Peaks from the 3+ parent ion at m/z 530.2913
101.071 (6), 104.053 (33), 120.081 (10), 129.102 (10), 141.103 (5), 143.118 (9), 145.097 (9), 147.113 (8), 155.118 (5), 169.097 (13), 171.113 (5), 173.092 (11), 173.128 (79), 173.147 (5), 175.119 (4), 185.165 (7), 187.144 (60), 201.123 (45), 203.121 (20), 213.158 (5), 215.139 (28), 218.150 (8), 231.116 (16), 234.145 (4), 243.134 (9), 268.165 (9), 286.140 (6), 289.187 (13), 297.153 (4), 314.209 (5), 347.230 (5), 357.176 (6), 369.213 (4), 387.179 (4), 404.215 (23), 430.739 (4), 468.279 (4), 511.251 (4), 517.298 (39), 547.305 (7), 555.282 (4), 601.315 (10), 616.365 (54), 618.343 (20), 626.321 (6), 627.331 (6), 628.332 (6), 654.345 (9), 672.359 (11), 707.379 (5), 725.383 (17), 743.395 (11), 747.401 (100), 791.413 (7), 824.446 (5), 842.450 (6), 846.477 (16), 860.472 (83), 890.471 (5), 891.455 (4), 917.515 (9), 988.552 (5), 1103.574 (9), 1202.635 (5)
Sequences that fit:
1. TLTAVDAAVMVIDAAK	secure, 99%
PTMs: none; Chemical formula: C69H121N17O23S; Error: -1.3 ppm; Share of listed intensity explained: 66%; Neutral mass: 1587.852 Da; Order taken from the database: T1-L2, T3-A4
Fragment matches:
101.071 6 none
104.053 33 imm. M
120.081 10 none
129.102 10 y(1)-H2O
141.103 5 none
143.118 9 internal-AV-CO
145.097 9 y(3) 2+
147.113 8 y(1)
155.118 5 none
169.097 13 none
171.113 5 internal-AV
173.092 11 internal-TA
173.128 79 none
173.147 5 none
175.119 4 none
185.165 7 internal-VI-CO
187.144 60 a(2)
201.123 45 y(2)-NH3
203.121 20 internal-VM-CO
213.158 5 internal-VI
215.139 28 b(2)
218.150 8 y(2)
231.116 16 internal-VM
234.145 4 none
243.134 9 none
268.165 9 none
286.140 6 internal-AVD
289.187 13 y(3)
297.153 4 none
314.209 5 none
347.230 5 none
357.176 6 internal-AVDA
369.213 4 b(4)-H2O
387.179 4 none
404.215 23 y(4)
430.739 4 none
468.279 4 b(5)-H2O
511.251 4 none
517.298 39 y(5)
547.305 7 none
555.282 4 none
601.315 10 b(6)
616.365 54 y(6)
618.343 20 none
626.321 6 none
627.331 6 none
628.332 6 y(13)-H2O 2+
654.345 9 b(7)-H2O
672.359 11 b(7)
707.379 5 none
725.383 17 b(8)-H2O
743.395 11 b(8)
747.401 100 y(7)
791.413 7 none
824.446 5 b(9)-H2O
842.450 6 b(9)
846.477 16 y(8)
860.472 83 none
890.471 5 none
891.455 4 none
917.515 9 y(9)
988.552 5 y(10)
1103.574 9 y(11)
1202.635 5 y(12)

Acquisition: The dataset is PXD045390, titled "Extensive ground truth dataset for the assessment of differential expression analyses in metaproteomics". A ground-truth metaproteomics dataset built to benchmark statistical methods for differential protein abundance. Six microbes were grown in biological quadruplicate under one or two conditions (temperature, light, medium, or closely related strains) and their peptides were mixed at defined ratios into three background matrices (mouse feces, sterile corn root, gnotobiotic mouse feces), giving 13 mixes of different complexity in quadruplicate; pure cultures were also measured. Enzyme: trypsin. The instrument was Orbitrap Exploris 480, and the fragmentation method was HCD.